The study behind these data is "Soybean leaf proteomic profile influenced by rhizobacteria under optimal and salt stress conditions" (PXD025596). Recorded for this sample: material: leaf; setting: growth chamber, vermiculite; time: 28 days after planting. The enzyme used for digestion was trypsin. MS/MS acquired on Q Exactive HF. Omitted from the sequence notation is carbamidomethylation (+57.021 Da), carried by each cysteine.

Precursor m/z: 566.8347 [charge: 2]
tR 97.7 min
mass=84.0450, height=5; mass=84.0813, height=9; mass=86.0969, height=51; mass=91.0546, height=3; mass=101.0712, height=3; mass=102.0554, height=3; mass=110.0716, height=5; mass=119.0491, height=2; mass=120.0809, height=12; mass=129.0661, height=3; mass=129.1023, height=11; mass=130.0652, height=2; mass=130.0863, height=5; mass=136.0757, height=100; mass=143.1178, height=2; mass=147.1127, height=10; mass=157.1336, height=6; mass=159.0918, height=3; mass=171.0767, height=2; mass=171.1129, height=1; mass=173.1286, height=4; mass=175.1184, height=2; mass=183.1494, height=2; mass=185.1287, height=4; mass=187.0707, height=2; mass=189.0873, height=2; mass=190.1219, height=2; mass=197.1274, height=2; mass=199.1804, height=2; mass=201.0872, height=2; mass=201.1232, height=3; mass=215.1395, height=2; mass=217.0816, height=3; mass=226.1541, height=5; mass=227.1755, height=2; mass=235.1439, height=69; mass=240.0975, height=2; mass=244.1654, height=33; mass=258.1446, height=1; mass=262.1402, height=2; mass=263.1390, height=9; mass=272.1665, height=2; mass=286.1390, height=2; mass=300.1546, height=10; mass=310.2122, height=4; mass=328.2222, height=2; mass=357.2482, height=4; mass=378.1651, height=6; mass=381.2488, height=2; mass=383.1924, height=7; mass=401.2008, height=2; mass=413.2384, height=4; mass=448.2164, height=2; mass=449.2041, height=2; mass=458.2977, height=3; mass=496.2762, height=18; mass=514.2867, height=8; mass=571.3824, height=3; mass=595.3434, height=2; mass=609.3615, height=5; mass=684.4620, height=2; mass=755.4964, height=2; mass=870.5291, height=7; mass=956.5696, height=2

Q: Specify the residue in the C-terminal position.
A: Lysine (K).

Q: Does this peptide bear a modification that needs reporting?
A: No reportable modification.

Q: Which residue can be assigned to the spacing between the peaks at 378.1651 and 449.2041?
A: The gap comes to 71.0390. The residue that fits is alanine (A), residue mass 71.0371.

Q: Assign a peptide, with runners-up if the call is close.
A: YVDAILTIPK (secure, 99%)

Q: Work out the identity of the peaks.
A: 147.1127 y1; 244.1654 y2; 357.2482 y3; 458.2977 y4; 571.3824 y5; 684.4620 y6; 755.4964 y7; 870.5291 y8; 263.1390 b2; 378.1651 b3; 449.2041 b4; 129.1023 y1-H2O; 130.0863 y1-NH3; 226.1541 y2-H2O; 235.1439 a2; 157.1336 int AI-CO; 185.1287 int AI; 187.0707 int DA; 197.1274 int LT-H2O; 199.1804 int IL-CO; 215.1395 int LT; 227.1755 int IL; 286.1390 int VDA; 300.1546 int DAI; 310.2122 int ILT-H2O; 328.2222 int ILT; 413.2384 int DAIL; 84.0813 immonium K-NH3; 86.0969 immonium L/I; 136.0757 immonium Y

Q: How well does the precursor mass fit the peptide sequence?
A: Referenced to the computed m/z of 566.8343, the error is +0.8 ppm.

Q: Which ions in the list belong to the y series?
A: y1, y2, y3, y4, y5, y6, y7 and y8.

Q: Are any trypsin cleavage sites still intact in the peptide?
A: No missed cleavages.